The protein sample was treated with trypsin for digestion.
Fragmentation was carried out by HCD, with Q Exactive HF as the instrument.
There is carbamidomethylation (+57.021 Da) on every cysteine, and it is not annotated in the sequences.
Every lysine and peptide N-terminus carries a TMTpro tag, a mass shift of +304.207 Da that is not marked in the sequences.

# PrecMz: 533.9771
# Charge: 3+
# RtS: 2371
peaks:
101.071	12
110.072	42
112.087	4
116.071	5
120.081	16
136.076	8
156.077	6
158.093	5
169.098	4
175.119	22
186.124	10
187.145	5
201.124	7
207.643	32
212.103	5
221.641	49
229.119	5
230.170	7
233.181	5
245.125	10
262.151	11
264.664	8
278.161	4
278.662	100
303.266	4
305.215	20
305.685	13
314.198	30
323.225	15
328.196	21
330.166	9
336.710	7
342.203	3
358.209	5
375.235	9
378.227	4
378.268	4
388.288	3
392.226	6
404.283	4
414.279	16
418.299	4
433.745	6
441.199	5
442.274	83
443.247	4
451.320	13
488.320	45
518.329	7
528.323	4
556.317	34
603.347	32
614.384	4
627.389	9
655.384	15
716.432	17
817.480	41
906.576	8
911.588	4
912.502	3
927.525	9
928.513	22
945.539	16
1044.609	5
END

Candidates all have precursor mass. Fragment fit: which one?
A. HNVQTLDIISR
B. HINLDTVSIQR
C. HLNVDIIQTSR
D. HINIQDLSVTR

The answer is A, HNVQTLDIISR. Compare the matched b and y ions: 16 for A, 3 for B, 4 for C and 4 for D.

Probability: 99%
Peak assignments:
- imm Q, 101.071
- imm H, 110.072
- imm R-NH3, 112.087
- y1-NH3, 158.093
- y1, 175.119
- int. IS, 201.124
- b1^2, 221.641
- int. LD, 229.119
- y2-NH3, 245.125
- y2, 262.151
- b2^2, 278.662
- tag ion, 305.215
- b3^2, 328.196
- int. TLD, 330.166
- int. LDI, 342.203
- y3-NH3, 358.209
- y3, 375.235
- b4^2, 392.226
- a1, 414.279
- b5-H2O^2, 433.745
- b1, 442.274
- y4, 488.320
- a2, 528.323
- b2, 556.317
- y5, 603.347
- a3, 627.389
- b3, 655.384
- y6, 716.432
- y7, 817.480
- y8-H2O, 927.525
- y8-NH3, 928.513
- y8, 945.539
- y9, 1044.609